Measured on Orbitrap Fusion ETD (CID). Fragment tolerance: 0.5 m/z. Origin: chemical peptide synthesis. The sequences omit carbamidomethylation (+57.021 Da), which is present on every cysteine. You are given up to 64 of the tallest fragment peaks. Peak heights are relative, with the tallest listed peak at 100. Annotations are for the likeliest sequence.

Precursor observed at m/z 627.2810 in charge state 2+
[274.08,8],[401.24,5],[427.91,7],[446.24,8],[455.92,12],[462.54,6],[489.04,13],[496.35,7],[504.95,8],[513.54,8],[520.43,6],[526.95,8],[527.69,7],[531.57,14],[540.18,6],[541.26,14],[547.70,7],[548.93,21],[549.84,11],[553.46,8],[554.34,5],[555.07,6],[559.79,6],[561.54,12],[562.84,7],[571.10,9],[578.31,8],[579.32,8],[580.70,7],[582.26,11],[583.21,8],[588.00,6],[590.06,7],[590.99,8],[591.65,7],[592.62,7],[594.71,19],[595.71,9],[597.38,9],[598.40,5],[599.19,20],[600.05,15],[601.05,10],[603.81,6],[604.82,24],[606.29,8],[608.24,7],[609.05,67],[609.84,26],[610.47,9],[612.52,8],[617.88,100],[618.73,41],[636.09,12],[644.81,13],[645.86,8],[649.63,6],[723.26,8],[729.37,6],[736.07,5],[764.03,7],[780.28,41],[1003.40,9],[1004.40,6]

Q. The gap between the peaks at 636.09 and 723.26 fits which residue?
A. Spacing 87.17 -> serine (S), residue mass 87.03.

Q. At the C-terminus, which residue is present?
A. Arginine, symbol R.

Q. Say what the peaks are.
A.
489.04	y4
636.09	y5
723.26	y6
780.28	y7
562.84	y10²⁺
455.92	b4-H2O
617.88	parent-H2O²⁺

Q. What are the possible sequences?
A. EASWGSFNAER [secure]

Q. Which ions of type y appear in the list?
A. y4, y5, y6, y7 and y10.